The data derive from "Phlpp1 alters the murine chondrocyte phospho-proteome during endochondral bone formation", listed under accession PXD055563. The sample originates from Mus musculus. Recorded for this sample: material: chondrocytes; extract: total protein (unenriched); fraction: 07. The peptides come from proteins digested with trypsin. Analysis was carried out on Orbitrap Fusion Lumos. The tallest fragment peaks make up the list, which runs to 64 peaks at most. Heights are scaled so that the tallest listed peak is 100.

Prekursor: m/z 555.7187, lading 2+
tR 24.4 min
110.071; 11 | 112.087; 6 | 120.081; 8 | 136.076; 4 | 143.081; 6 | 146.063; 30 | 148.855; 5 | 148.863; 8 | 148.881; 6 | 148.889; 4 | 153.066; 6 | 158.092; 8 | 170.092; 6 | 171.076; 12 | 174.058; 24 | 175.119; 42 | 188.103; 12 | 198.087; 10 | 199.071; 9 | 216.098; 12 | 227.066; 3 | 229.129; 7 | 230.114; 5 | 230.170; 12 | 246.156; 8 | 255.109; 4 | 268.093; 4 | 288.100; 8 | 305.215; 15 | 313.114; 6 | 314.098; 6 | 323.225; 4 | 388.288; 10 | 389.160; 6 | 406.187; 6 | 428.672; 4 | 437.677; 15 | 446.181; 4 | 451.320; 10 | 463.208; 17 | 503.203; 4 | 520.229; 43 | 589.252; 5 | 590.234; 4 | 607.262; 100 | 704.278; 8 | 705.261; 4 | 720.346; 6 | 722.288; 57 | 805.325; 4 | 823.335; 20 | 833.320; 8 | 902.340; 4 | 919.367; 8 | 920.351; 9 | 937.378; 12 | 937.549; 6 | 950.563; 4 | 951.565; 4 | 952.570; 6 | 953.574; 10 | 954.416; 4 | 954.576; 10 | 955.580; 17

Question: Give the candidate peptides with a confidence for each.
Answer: [+42.0106]-MNTDSGGC[+57.0215]AR
Conf.: 99%

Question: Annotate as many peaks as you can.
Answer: immonium R-NH3 (112.087) | a1 (146.063) | y1-NH3 (158.092) | b1 (174.058) | y1 (175.119) | int NT-CO (188.103) | int NT-H2O (198.087) | int NT (216.098) | y2-NH3 (229.129) | y2 (246.156) | b2 (288.100) | y3-NH3 (389.160) | y3 (406.187) | y4-NH3 (446.181) | y4 (463.208) | y5-NH3 (503.203) | y5 (520.229) | y6-H2O (589.252) | y6-NH3 (590.234) | y6 (607.262) | y7-H2O (704.278) | y7 (722.288) | y8-H2O (805.325) | y8 (823.335) | y9-H2O (919.367) | y9-NH3 (920.351) | y9 (937.378)

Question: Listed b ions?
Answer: b1 and b2.